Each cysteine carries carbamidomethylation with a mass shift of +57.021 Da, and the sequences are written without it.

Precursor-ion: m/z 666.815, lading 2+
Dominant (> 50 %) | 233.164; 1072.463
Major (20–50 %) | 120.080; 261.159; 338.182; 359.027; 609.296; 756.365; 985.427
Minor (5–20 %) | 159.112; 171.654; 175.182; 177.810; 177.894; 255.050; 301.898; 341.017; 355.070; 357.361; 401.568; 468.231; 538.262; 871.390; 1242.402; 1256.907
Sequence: FLSNDFAAEYR (very high, 99%)
Modifications: none; Intensity explained: 66%; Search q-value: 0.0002; Protein: Conserved MCE associated membrane protein (MSMEI_0140, I7G1A0); Taxon: Mycolicibacterium smegmatis; Observed mass: 1331.615 Da; Residues the ladder does not order: F1-L2, A8-E9, Y10-R11
Labelled peaks: 120.080 [imm(F)], 233.164 [a2], 261.159 [b2], 338.182 [y2], 538.262 [y4], 609.296 [y5], 756.365 [y6], 871.390 [y7], 985.427 [y8], 1072.463 [y9]

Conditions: Sample source (organism): Mycolicibacterium smegmatis. Experimental condition: material: cells; genotype: CarD-FLAG; treatment: anhydrotetracycline induction; dose: 1 ng/mL anhydrotetracycline; time: stationary phase (24 h); medium: Middlebrook 7H9 with 0.2% glycerol and 0.05% Tween 80; extract: anti-FLAG immunoprecipitation eluate. The protease used was trypsin. Fragment spectra were generated by HCD and measured on Orbitrap Fusion Lumos.